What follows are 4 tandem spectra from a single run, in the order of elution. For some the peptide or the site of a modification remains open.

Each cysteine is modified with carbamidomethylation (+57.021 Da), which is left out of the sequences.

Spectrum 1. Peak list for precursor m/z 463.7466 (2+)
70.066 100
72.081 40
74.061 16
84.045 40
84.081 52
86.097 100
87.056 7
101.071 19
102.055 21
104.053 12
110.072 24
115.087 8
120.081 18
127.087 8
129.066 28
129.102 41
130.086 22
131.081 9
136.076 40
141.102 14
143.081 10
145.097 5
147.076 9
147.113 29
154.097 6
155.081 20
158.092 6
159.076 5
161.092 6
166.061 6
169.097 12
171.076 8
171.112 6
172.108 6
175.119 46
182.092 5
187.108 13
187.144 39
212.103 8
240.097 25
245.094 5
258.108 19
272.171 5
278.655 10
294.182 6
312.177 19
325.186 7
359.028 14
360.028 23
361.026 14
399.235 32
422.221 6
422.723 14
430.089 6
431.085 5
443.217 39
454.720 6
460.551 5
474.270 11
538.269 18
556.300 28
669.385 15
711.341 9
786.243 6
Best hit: EQILMHR - high
Elemental formula: C39H67N13O11S; Theoretical neutral mass: 925.4804 Da; Mass error: -1.9 ppm; Observed mass: 925.479 Da; Residues the ladder does not order: E1-Q2
Fragment ions:
  84.045 imm. E-H2O
  86.097 imm. L/I
  101.071 imm. Q
  102.055 a1
  104.053 imm. M
  110.072 imm. H
  158.092 y1-NH3
  175.119 y1
  240.097 b2-H2O
  258.108 b2
  278.655 y4^2
  312.177 y2
  443.217 y3
  556.300 y4
  669.385 y5

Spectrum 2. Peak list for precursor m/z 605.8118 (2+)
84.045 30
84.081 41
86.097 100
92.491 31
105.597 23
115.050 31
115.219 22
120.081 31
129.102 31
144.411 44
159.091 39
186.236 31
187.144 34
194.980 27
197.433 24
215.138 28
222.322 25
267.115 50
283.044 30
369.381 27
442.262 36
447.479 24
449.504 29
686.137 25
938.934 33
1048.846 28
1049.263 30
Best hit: not identified
Observed mass: 1209.609 Da

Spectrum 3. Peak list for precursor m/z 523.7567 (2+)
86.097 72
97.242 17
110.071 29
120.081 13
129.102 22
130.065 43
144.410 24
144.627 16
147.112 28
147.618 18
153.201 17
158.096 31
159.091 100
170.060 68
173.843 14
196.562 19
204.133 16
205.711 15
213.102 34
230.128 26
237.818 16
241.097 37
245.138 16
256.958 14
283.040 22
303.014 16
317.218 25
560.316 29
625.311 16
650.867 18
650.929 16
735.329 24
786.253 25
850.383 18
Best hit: no peptide assigned
Observed mass: 1045.499 Da

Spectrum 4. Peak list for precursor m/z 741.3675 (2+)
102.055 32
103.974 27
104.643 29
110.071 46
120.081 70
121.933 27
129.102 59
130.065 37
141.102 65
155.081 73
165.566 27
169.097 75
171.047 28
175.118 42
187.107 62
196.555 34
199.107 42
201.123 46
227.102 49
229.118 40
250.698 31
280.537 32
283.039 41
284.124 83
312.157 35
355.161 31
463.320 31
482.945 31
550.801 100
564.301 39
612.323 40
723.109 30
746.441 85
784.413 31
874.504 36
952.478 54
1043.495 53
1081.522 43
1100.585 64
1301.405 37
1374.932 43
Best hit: none found
Observed mass: 1480.720 Da

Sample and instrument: The material is from Sparus aurata. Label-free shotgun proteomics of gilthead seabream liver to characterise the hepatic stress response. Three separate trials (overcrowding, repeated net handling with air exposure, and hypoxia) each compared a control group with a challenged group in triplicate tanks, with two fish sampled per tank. Experimental condition: material: liver; trial: overcrowding; time: 54 days. Protein digestion was performed with trypsin. Run on Q Exactive.